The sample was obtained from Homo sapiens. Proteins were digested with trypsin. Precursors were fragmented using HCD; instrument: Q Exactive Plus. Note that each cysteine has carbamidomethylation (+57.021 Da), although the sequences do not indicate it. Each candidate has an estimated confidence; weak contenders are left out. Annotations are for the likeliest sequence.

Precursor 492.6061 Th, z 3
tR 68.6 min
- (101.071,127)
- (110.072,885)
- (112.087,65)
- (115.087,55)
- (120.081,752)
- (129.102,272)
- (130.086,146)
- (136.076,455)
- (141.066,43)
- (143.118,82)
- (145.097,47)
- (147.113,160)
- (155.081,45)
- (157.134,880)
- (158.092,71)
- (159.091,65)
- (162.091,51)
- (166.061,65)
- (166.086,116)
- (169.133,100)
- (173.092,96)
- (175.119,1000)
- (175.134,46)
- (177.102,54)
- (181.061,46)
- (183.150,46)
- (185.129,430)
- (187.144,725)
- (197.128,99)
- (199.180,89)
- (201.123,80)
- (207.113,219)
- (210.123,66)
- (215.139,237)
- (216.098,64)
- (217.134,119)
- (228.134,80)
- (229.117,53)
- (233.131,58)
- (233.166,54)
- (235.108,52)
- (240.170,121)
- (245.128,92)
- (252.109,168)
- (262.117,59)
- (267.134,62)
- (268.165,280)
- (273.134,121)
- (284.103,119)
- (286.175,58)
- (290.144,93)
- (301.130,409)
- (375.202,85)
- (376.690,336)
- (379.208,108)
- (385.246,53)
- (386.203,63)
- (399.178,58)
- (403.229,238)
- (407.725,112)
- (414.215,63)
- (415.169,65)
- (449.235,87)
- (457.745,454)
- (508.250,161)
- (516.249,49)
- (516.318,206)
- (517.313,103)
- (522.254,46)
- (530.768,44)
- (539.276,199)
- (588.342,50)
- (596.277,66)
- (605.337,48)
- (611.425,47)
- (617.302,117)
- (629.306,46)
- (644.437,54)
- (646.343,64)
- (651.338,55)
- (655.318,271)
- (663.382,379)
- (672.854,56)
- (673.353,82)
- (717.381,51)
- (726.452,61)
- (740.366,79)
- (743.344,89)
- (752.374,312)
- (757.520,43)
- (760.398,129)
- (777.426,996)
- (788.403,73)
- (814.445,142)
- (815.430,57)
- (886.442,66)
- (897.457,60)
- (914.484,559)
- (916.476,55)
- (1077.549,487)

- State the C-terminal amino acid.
  Arginine (R).

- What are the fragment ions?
  m/z 175.119: y1
m/z 290.144: y2
m/z 403.229: y3
m/z 516.318: y4
m/z 663.382: y5
m/z 777.426: y6
m/z 914.484: y7
m/z 457.745: y7++
m/z 1077.549: y8
m/z 539.276: y8++
m/z 646.343: y10++
m/z 185.129: b2
m/z 286.175: b3
m/z 158.092: y1-NH3
m/z 386.203: y3-NH3
m/z 760.398: y6-NH3
m/z 897.457: y7-NH3
m/z 449.235: y7-NH3++
m/z 530.768: y8-NH3++
m/z 672.854: y11-H2O++
m/z 673.353: y11-NH3++
m/z 268.165: b3-H2O
m/z 157.134: a2
m/z 145.097: internal AT-CO
m/z 155.081: internal AT-H2O
m/z 173.092: internal AT
m/z 187.144: internal TI-CO
m/z 197.128: internal TI-H2O
m/z 201.123: internal LD-CO
m/z 215.139: internal TI
m/z 229.117: internal LD
m/z 252.109: internal HN
m/z 262.117: internal NF
m/z 273.134: internal YH-CO
m/z 301.130: internal YH
m/z 375.202: internal NFL
m/z 399.178: internal HNF
m/z 414.215: internal IYH
m/z 110.072: imm. H
m/z 112.087: imm. R-NH3
m/z 120.081: imm. F
m/z 136.076: imm. Y

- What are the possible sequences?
  1. LATIYHNFLLDR (0.99)

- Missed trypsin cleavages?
  Count: 0.

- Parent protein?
  SH3 domain and tetratricopeptide repeat-containing protein 1 (SH3TC1, Q8TE82), residues 1283 to 1294.

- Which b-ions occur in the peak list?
  b2 and b3.